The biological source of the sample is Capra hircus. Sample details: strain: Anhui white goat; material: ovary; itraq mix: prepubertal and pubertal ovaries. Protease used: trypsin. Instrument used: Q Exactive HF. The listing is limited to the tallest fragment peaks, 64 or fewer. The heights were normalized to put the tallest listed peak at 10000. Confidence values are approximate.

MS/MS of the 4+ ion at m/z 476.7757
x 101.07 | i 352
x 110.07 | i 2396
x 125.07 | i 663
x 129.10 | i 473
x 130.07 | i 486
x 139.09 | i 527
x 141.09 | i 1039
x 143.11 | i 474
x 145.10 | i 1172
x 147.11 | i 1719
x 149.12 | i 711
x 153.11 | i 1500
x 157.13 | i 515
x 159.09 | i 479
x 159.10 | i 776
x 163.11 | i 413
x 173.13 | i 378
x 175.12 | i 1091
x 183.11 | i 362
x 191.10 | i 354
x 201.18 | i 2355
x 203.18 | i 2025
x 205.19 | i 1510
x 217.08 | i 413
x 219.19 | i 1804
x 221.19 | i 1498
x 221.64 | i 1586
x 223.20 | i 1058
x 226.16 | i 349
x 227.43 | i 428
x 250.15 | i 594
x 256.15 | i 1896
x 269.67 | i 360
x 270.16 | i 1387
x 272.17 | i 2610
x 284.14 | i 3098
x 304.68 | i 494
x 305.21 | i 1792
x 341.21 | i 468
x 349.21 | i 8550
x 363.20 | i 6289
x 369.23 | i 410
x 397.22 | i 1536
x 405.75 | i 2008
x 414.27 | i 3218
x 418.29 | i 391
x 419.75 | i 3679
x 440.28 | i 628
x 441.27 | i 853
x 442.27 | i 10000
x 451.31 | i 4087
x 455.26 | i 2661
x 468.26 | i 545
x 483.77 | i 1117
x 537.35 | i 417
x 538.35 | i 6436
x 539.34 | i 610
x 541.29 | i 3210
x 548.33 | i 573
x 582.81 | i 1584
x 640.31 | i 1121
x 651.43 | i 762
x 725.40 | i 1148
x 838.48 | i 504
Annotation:
- 442.27: b1
- 538.35: y2
- 363.20: b3++
- 451.31: y1
- 419.75: b4++
- 414.27: a1
- 541.29: b7++
- 284.14: internal-PW
- 455.26: b5++
- 110.07: imm. H
- 256.15: internal-PW-CO
- 221.64: b1++
- 582.81: b8-H2O++
- 397.22: internal-PWI
- 270.16: b2++
- 725.40: b3
- 640.31: internal-PWIAGD
- 483.77: b6++
- 651.43: y3
- 468.26: internal-PWIA
- 838.48: b4
- 159.09: imm. W
- 217.08: internal-DT
- 269.67: y2++
- 226.16: y1++
Possible sequences:
  [iTRAQ8plex]-HPWIAGDTALSK[iTRAQ8plex], 99%
Bonds covered: 10 of 11; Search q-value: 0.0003; Neutral mass: 1903.074 Da